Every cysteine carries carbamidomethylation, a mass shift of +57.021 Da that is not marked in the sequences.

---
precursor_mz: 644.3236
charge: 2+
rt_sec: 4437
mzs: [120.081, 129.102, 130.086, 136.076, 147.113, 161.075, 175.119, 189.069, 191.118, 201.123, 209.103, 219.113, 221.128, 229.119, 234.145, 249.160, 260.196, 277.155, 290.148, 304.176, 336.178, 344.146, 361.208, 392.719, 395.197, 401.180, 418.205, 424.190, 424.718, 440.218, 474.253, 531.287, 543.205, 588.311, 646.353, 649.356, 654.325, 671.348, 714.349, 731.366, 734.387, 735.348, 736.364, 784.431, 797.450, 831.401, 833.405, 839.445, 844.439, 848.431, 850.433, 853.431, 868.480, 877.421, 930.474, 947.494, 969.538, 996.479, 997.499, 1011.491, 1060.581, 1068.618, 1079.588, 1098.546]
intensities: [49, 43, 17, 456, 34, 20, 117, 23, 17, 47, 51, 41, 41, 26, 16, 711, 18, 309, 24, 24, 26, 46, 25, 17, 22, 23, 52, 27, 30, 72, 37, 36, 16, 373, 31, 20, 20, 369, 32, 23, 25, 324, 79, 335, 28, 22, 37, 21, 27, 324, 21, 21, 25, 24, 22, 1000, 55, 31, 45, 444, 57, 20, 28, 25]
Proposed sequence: YIYLM[+15.9949]GLQDR
Certainty: 0.99
PTMs: oxidation on M5
Formula: C58H90N14O17S
Mass error: -0.2 ppm
Explained intensity: 80%
Bonds covered: 8 of 9
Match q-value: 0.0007
Order not fixed by the main ion series: Y1-I2
Peak annotations: Y immonium = 136.076, y1 = 175.119, a2 = 249.160, b2 = 277.155, y2 = 290.148, y7-CH4SO^2 = 392.719, y3-NH3 = 401.180, y3 = 418.205, int YLM[+15.9949] = 424.190, y7^2 = 424.718, b3 = 440.218, y4 = 531.287, y5 = 588.311, y6-CH4SO = 671.348, y6 = 735.348, y7-CH4SO = 784.431, y7-NH3 = 831.401, y7 = 848.431, y8-CH4SO = 947.494, y8 = 1011.491, y9-CH4SO = 1060.581

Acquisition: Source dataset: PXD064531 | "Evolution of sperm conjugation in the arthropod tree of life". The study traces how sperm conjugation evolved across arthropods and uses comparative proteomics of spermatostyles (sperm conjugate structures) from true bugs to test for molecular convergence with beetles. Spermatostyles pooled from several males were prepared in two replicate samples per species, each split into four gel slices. Sample conditions: organism: Lepyronia quadrangularis; material: spermatostyles (pooled from several males); extract: SDS-PAGE gel slice, in-gel tryptic digest; fraction: gel slice 3. Enzyme used for proteolysis: trypsin. Mass spectrometer used: Orbitrap Fusion Lumos.